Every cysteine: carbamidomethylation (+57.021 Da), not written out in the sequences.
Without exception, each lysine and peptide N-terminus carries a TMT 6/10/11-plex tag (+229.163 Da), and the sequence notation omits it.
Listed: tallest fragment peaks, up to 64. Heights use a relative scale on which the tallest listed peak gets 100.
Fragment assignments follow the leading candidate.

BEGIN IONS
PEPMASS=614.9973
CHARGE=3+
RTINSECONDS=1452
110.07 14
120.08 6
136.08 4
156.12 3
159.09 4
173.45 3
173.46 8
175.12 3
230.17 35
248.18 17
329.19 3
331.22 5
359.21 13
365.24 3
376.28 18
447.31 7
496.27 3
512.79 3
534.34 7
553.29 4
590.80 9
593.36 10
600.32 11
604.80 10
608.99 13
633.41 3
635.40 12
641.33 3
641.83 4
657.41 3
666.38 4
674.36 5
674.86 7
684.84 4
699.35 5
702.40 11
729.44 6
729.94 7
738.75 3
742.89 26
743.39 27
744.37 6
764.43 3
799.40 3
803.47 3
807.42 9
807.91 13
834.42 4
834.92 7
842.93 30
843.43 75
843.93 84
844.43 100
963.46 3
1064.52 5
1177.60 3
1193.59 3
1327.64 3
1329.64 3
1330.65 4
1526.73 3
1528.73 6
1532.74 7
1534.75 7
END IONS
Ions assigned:
m/z 376.28: y1
m/z 447.31: y2
m/z 534.34: y3
m/z 635.40: y4
m/z 1064.52: y7
m/z 1177.60: y8
m/z 674.36: y10++
m/z 742.89: y11++
m/z 359.21: b1
m/z 496.27: b2
m/z 553.29: b3
m/z 666.38: b4
m/z 604.80: b8++
m/z 331.22: a1
m/z 608.99: p-H2O+++
m/z 110.07: imm(H)
m/z 120.08: imm(F)
m/z 230.17: whole tag
m/z 674.86: y10++ isotope
m/z 743.39: y11++ isotope
ID: EHGLIFMETSAK + a sodium ion in place of a proton (+21.982 Da) (site open)
Match confidence: 90%

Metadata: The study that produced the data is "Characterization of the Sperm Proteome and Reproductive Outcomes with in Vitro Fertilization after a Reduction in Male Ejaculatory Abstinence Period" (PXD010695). Organism(s): Homo sapiens. The sample: material: sperm from semen; clinical group: normal. Enzyme used for proteolysis: trypsin. Instrument used: Orbitrap Fusion. Fragmentation used: HCD.